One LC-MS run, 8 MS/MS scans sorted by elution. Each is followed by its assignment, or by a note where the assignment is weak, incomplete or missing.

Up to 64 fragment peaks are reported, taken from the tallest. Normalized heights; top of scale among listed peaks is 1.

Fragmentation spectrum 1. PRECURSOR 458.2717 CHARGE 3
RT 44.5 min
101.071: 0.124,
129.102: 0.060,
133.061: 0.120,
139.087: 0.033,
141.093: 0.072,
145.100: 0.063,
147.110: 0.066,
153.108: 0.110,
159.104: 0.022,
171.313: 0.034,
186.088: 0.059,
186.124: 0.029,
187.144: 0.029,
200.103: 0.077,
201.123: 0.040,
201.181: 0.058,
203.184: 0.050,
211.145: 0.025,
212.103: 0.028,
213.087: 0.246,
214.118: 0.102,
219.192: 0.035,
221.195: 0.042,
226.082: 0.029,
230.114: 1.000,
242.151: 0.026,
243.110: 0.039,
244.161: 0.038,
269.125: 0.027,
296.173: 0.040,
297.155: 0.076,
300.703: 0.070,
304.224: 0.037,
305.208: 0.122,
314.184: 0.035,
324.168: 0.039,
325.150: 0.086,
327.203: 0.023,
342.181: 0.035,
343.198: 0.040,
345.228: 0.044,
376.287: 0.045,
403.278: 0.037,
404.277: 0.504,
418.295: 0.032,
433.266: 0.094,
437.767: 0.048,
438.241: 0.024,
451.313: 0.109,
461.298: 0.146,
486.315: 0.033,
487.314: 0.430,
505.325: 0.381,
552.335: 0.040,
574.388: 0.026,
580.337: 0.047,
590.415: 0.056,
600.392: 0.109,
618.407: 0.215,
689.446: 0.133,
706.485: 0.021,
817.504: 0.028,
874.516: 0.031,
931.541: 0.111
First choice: [+304.2054]-VTIAQGGVLPN, almost certain, 99%
Calculated mass: 1371.8029 Da
Intensity explained: 65%
Observed mass: 1371.793 Da
Cleavage: one end was not made by the enzyme
Fragment matches:
  230.114 y2
  404.277 b1
  487.314 b2-H2O
  505.325 b2
  213.087 y2-NH3
  618.407 b3
  689.446 b4
  101.071 immonium Q
  305.208 cleaved tag
  133.061 y1
  931.541 b7
  600.392 b3-H2O
  214.118 int(GGV)
  200.103 int(AQ)
  590.415 a3
  376.287 a1
  343.198 y3
  874.516 b6
  817.504 b5
  212.103 y2-H2O
  327.203 int(GGVL)

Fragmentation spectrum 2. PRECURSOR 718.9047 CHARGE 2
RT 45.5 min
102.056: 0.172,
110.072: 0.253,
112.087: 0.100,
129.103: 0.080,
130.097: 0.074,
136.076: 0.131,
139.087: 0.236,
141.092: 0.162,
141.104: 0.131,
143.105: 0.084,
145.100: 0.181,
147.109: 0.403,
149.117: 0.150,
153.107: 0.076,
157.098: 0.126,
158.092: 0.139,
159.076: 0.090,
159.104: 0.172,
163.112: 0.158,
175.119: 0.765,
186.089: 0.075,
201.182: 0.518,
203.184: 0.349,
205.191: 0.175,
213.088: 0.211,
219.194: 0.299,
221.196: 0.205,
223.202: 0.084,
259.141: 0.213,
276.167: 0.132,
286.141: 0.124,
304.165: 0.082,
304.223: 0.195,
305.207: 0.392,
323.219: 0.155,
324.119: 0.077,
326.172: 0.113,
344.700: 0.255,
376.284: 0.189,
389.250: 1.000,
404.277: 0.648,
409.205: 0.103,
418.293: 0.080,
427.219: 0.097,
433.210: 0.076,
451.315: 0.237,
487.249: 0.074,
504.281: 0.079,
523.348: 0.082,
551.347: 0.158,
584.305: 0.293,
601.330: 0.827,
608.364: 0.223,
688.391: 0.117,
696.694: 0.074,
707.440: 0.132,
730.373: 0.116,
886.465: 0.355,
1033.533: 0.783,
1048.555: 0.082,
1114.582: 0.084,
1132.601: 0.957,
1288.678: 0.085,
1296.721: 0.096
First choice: [+304.2054]-VFGVEPDLTR, almost certain, 99%
Calculated mass: 1435.7978 Da
Intensity explained: 52%
Protein match: Cytosolic non-specific dipeptidase (CNDP2, A0A8C2XXH2)
Location: 404-413
Taxon: Capra hircus
Observed mass: 1435.795 Da
Cleavage: one end was not made by the enzyme
Fragment matches:
  389.250 y3
  601.330 y5
  1033.533 y9
  175.119 y1
  404.277 b1
  886.465 y8
  584.305 y5-NH3
  608.364 b3
  259.141 y2-NH3
  213.088 int(PD)
  376.284 a1
  102.056 immonium E
  551.347 b2
  158.092 y1-NH3
  707.440 b4
  276.167 y2
  157.098 int(GV)
  286.141 int(GVE)
  730.373 y6
  326.172 int(VEP)
  112.087 immonium R-NH3
  427.219 int(PDLT)
  304.165 int(FGV)
  1048.555 b7
  523.348 a2
  129.103 int(GV-CO)
  504.281 y4
  433.210 int(FGVE)
  487.249 y4-NH3

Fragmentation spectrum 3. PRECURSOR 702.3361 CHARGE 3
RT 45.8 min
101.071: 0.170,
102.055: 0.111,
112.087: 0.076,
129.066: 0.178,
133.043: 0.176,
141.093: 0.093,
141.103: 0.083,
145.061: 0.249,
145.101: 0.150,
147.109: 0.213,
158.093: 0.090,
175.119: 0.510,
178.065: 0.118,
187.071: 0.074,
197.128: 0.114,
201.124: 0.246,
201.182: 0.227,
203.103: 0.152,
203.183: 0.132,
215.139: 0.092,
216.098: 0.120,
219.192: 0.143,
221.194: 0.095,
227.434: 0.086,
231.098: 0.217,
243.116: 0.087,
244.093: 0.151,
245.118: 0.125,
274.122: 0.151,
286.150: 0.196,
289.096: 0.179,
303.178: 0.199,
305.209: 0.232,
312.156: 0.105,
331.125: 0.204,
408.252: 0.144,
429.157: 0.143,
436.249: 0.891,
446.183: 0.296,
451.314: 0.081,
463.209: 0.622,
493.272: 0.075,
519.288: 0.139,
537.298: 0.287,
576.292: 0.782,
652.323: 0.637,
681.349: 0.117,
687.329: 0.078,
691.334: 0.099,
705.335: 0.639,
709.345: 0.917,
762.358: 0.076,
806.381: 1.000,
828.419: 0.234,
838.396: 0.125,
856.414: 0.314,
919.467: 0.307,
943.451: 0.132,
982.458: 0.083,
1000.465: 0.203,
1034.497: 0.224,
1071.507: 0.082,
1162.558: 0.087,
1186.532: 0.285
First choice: [+304.2054]-MTN[+0.9840]GFSGADLTEIC[+57.0215]QR, almost certain, 99%
Calculated mass: 2103.9872 Da
Intensity explained: 83%
Observed mass: 2103.986 Da
Fragment matches:
  806.381 y6
  709.345 b4
  436.249 b1
  576.292 y4
  705.335 y5
  652.323 b3
  463.209 y3
  175.119 y1
  856.414 b5
  919.467 y7
  446.183 y3-NH3
  537.298 b2
  1186.532 b9
  145.061 int(SG)
  828.419 a5
  1034.497 y8
  231.098 int(TE)
  331.125 int(SGAD)
  1000.465 b7
  303.178 y2
  286.150 y2-NH3
  289.096 int(C[+57.0215]Q)
  129.066 int(GA)
  133.043 immonium C(cam)
  101.071 immonium Q
  203.103 int(TE-CO)
  274.122 int(IC[+57.0215])
  244.093 int(GAD)
  408.252 a1
  519.288 b2-H2O
  943.451 b6
  838.396 b5-H2O
  216.098 int(SGA)
  681.349 a4
  197.128 int(LT-H2O)
  102.055 immonium E
  691.334 b4-H2O
  215.139 int(LT)
  158.093 y1-NH3
  1162.558 y10
  982.458 b7-H2O
  1071.507 b8
  687.329 y5-H2O
  112.087 immonium R-NH3
  187.071 int(AD)

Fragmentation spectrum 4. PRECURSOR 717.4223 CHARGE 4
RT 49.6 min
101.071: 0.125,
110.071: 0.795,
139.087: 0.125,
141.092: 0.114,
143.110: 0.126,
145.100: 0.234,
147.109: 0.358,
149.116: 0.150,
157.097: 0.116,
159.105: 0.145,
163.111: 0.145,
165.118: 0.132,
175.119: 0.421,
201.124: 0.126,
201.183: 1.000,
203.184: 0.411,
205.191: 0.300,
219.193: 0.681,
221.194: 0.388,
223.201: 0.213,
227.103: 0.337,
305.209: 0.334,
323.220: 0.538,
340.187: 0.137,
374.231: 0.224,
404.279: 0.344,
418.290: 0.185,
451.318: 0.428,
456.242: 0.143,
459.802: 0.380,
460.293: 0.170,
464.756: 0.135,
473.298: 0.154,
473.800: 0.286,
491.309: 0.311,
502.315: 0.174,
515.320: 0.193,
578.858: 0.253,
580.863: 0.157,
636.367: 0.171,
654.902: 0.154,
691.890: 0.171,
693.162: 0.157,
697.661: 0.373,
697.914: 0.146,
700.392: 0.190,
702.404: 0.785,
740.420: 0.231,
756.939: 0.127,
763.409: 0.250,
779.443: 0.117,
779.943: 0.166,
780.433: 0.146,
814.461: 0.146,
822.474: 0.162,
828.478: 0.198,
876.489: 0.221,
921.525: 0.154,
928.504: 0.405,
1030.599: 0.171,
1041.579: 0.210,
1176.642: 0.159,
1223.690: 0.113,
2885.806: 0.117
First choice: [+304.2054]-VSPNPELLSLLQN[+0.9840]SEGK[+304.2054]K[+304.2054], almost certain, 98%
Calculated mass: 2865.6580 Da
Intensity explained: 25%
Protein match: Synaptopodin-2 (SYNPO2, A0A452FLZ7)
Location: 701-718
Taxon: Capra hircus
Observed mass: 2865.660 Da
Fragment matches:
  702.404 b4
  451.318 y1
  928.504 b6
  404.279 b1
  305.209 cleaved tag
  491.309 b2
  578.858 y5²⁺
  1041.579 b7
  700.392 y7²⁺
  691.890 y7-NH3²⁺
  636.367 y6²⁺
  473.298 b2-H2O
  756.939 y8²⁺
  101.071 immonium Q
  1223.690 b9-H2O

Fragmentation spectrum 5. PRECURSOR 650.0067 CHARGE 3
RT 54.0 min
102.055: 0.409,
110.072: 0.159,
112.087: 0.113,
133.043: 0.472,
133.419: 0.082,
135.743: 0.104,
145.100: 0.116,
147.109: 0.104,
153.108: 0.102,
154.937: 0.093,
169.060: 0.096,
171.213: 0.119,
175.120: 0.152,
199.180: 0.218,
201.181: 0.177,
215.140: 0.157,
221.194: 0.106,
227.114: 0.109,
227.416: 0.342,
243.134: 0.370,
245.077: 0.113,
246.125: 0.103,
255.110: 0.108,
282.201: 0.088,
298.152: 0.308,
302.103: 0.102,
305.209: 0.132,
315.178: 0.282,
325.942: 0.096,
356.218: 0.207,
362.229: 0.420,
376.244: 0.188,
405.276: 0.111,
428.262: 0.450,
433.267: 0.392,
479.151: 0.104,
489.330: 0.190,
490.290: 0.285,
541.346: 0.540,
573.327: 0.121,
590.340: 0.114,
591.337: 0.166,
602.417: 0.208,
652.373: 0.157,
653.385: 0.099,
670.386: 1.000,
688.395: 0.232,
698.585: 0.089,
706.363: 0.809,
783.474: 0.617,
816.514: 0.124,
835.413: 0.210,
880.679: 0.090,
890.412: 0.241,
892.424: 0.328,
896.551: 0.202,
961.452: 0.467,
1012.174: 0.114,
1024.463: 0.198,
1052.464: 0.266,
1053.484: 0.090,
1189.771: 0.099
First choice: [+304.2054]-GAGTDEGC[+57.0215]LIEILAS[-18.0106]R, highly likely, 90%
Calculated mass: 1947.0038 Da
Intensity explained: 65%
Observed mass: 1946.998 Da
Fragment matches:
  670.386 y6
  706.363 b5
  783.474 y7
  541.346 y5
  133.043 immonium C(cam)
  428.262 y4
  362.229 b1
  102.055 immonium E
  433.267 b2
  243.134 int(IE)
  892.424 b7
  298.152 y3-NH3
  490.290 b3
  315.178 y3
  1052.464 b8
  835.413 b6
  356.218 int(LIE)
  896.551 y8
  1024.463 a8
  591.337 b4
  215.140 int(IE-CO)
  652.373 y6-H2O
  175.120 y1
  573.327 b4-H2O
  112.087 immonium R-NH3
  245.077 int(DE)
  405.276 a2
  227.114 y2-NH3

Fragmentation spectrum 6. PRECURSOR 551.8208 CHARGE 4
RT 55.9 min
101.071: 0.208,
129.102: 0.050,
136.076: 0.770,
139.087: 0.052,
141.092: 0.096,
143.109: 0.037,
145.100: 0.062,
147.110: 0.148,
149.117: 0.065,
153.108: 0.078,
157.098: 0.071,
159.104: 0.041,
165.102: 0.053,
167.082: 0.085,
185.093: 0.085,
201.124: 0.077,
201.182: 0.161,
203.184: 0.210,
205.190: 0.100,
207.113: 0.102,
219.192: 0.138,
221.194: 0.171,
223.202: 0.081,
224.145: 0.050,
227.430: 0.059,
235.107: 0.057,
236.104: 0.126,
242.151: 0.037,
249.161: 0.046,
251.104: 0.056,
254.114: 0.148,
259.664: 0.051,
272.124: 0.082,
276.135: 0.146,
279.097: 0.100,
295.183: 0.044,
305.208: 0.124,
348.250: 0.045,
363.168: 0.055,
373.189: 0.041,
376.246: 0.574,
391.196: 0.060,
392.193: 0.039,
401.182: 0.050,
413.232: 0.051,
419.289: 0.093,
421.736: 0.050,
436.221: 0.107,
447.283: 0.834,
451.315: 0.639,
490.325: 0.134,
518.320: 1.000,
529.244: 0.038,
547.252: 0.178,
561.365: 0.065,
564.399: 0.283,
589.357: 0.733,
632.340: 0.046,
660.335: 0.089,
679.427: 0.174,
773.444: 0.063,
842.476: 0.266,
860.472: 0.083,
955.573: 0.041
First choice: [+304.2054]-AAAAPSSFQLLYDLK[+304.2054] isolated at M+1, almost certain, 99%
Calculated mass: 2202.2510 Da
Intensity explained: 70%
Observed mass: 2203.254 Da (M+1 peak)
Fragment matches:
  518.320 b3
  447.283 b2
  136.076 immonium Y
  589.357 b4
  451.315 y1
  376.246 b1
  564.399 y2
  842.476 y4
  101.071 immonium Q
  679.427 y3
  254.114 int(PSS-H2O)
  490.325 a3
  207.113 int(SF-CO)
  279.097 int(YD)
  419.289 a2
  660.335 int(PSSFQL)
  185.093 int(PS)
  167.082 int(PS-H2O)
  860.472 b7
  272.124 int(PSS)
  157.098 int(PS-CO)
  561.365 a4
  773.444 b6
  235.107 int(SF)
  413.232 y4-NH3²⁺
  348.250 a1
  955.573 y5
  242.151 int(QL)

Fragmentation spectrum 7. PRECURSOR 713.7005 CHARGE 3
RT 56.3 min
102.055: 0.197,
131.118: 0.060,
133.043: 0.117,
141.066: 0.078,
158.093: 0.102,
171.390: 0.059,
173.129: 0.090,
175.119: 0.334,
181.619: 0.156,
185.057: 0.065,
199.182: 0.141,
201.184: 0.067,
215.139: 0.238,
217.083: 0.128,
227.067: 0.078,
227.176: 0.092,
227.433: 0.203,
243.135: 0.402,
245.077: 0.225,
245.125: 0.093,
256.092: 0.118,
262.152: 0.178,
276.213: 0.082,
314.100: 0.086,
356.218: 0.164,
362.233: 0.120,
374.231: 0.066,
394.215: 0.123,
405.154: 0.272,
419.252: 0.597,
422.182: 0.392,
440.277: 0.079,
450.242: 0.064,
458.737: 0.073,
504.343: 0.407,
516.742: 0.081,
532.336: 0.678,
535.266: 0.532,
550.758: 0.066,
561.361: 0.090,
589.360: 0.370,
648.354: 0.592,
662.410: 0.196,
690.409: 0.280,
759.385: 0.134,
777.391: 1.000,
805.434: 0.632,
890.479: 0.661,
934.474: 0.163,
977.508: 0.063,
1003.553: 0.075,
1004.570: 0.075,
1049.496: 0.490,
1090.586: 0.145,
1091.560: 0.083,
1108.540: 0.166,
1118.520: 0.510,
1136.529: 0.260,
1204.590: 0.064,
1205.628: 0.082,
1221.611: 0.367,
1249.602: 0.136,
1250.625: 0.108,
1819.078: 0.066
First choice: not identified
Observed mass: 2138.080 Da

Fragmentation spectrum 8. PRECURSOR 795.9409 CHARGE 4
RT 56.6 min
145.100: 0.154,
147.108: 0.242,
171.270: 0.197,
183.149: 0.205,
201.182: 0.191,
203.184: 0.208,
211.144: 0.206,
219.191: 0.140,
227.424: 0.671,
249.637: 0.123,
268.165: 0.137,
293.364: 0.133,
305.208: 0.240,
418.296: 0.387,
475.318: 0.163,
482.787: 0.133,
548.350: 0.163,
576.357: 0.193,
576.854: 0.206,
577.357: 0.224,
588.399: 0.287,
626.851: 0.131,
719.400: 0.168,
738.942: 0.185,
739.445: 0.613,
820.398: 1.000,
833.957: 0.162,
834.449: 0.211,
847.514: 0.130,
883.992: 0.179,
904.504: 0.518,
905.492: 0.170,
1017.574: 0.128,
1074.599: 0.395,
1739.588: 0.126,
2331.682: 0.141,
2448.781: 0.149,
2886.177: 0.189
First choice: [+304.2054]-IGIGGSDLGPLMVTEALK[+304.2054]PYSSGGPR, highly likely, 90%
Calculated mass: 3179.7474 Da
Intensity explained: 35%
Observed mass: 3179.734 Da
Cleavage: one end was not made by the enzyme
Fragment matches:
  820.398 y8
  904.504 b7
  1074.599 b9
  418.296 b1
  588.399 b3
  475.318 b2
  833.957 y13²⁺
  268.165 int(LGP)
  626.851 y9²⁺

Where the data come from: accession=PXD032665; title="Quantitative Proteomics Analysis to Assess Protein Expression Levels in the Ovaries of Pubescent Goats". This one is from Capra hircus. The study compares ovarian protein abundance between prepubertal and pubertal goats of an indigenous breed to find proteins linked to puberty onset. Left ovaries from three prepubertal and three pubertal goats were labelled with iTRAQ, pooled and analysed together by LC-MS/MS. Ovarian proteins extracted, trypsin digested, iTRAQ labelled and pooled; Easy-nLC 1200 C18 nano-LC (60 min gradient) coupled to Orbitrap Exploris 480, nano-ESI positive, data-dependent acquisition with HCD. The sample: strain: Anhui white goat; material: ovary; itraq mix: prepubertal and pubertal ovaries. Digestion of the proteins employed trypsin.